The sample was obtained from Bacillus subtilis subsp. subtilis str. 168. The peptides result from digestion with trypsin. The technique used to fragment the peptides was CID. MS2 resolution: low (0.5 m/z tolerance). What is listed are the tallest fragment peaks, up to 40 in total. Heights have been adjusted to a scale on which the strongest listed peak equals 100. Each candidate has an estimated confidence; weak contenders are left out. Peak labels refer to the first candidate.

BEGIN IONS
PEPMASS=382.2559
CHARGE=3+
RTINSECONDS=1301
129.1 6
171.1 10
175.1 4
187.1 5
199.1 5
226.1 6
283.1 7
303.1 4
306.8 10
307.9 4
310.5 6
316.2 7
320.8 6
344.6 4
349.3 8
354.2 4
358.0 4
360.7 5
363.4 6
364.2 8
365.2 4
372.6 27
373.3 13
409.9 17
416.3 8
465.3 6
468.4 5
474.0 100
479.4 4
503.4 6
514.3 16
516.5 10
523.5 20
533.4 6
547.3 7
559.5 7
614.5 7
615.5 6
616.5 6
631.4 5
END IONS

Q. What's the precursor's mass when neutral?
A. Subtract 1.00728 from the m/z and multiply the result by 3: 1143.746 Da.

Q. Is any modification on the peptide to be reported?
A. None to report.

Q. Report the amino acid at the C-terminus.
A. Arginine, written R.

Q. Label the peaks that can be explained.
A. y(1) +R = 175.1; y(2) +K = 303.1; y(3) +L = 416.3; y(7)^2 = 409.9; y(8)^2 +K = 474.0; y(9)^2 +V = 523.5; y(9)^3 = 349.3; b(2) +VV = 199.1; a(2) = 171.1

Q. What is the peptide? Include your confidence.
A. VVKAFAILKR (0.99)

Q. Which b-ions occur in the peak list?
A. b2.